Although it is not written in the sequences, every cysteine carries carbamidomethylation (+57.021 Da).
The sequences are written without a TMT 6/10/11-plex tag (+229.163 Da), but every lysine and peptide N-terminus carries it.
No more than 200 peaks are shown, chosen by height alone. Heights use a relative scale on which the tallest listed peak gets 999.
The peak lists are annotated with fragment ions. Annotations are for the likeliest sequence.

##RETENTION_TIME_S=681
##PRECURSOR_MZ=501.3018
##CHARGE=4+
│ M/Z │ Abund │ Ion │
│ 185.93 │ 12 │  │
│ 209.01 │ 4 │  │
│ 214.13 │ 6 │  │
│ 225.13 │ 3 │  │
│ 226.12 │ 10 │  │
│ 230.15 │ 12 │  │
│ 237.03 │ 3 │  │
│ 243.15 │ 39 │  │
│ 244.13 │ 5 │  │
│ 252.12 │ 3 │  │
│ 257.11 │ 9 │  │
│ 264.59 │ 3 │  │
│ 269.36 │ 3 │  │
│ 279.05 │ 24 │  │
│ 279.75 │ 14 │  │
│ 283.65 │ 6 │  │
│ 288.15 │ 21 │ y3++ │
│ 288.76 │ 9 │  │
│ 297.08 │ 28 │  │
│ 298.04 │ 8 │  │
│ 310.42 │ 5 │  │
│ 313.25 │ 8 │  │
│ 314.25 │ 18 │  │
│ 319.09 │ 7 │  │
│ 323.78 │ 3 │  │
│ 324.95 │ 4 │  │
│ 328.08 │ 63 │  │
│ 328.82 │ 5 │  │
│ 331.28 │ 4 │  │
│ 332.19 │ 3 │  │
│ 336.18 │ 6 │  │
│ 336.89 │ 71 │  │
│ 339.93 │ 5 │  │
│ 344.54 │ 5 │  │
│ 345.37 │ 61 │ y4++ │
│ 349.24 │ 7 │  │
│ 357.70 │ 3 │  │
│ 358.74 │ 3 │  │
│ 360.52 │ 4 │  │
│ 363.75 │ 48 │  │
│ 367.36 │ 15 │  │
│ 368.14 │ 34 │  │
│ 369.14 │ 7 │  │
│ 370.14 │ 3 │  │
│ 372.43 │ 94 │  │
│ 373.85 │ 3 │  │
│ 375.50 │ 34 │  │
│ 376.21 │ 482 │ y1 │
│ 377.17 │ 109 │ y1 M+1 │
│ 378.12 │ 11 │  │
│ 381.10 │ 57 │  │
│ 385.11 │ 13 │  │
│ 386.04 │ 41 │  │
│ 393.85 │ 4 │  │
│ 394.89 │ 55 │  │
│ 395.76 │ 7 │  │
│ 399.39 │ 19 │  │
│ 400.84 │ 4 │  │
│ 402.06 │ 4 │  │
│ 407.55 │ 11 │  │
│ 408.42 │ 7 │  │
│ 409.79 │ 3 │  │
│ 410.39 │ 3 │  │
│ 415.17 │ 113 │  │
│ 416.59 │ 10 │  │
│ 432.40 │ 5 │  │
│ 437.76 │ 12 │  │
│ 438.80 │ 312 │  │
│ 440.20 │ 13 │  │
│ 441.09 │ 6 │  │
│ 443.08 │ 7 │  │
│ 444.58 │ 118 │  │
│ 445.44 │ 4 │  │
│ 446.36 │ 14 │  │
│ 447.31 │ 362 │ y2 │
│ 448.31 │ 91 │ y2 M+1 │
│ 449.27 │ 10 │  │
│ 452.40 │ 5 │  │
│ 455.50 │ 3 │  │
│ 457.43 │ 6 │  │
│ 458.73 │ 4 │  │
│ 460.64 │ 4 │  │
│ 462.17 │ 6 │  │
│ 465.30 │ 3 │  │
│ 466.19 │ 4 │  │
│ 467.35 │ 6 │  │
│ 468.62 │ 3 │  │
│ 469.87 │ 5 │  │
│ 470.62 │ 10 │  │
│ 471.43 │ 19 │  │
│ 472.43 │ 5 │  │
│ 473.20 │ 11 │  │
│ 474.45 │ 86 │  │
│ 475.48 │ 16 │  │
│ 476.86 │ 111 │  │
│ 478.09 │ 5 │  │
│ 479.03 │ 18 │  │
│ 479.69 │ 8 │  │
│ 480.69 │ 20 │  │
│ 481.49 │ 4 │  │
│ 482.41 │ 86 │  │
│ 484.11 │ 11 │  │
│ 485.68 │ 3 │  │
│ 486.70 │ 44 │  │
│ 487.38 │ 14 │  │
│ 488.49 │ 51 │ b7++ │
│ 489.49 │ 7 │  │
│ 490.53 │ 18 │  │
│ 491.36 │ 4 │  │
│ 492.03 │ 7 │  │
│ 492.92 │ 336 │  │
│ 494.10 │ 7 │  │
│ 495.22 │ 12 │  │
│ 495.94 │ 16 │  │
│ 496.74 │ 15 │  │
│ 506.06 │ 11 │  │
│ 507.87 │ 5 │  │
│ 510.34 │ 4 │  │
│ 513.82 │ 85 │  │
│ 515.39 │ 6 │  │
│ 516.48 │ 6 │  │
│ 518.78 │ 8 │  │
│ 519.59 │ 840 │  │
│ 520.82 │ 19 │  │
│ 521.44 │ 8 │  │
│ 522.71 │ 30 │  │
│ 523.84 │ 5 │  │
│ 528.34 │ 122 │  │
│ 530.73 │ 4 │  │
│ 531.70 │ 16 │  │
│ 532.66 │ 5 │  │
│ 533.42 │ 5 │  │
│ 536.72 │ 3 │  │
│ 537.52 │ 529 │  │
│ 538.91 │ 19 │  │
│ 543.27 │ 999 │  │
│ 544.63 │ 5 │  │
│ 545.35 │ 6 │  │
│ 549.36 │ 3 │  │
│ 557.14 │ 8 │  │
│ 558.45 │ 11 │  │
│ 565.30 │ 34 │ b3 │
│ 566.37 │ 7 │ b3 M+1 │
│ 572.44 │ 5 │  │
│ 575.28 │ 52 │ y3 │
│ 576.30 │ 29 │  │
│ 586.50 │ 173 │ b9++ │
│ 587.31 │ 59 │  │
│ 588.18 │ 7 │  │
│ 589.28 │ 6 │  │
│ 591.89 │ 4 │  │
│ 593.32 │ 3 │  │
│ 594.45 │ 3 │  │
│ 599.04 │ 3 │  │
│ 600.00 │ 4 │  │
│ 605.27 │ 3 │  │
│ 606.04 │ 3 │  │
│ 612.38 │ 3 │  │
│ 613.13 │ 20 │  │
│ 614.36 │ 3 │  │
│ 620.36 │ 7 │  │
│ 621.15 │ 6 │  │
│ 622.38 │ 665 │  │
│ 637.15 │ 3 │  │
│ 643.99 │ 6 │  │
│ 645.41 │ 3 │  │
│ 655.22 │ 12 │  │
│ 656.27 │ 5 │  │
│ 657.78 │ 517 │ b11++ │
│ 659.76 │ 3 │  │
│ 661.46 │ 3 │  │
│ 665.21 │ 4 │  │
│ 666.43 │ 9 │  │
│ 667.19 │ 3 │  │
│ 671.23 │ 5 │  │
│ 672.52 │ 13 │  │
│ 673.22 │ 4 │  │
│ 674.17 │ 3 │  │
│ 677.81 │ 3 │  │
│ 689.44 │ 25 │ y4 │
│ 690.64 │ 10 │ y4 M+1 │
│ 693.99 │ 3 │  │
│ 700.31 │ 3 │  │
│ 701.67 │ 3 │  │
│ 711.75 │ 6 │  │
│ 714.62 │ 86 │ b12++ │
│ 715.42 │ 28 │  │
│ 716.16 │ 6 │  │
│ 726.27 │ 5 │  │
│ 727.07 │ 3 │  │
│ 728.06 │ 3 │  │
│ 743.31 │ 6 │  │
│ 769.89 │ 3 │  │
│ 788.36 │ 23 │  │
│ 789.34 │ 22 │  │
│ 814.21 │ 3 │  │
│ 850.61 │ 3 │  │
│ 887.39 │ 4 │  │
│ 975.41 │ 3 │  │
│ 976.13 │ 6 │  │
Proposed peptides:
1. TPHPVLTPVAANQAK: 99%
Modified residues: only the fixed ones
Formula: C85[13C]8H154N22[15N]2O24
Theoretical neutral mass: 2001.1777 Da
Precursor mass error: +0.2 ppm
Matched intensity: 25%
Cleavages seen: 7 of 14
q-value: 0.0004
Organism: Homo sapiens
Measured neutral mass: 2001.178 Da
Order taken from the database: T1-H3, P4-T7, P8-V9

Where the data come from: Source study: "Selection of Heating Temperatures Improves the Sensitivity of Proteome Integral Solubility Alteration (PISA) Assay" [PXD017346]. The sample under study is from Homo sapiens. The study evaluates how the choice of heating temperatures affects the sensitivity of the proteome integral solubility alteration (PISA) thermal shift assay. Human cell line lysate was treated with a ligand (here 10 mM NAD) or control, heated at selected temperatures (52 and 54 °C), and the soluble fractions were compared by TMT-based quantitative proteomics. Sample conditions: material: cell line lysate. The sample was digested using trypsin. Instrument used: Orbitrap Fusion. Fragmentation used: CID. Fragment m/z values are accurate only to about 0.5.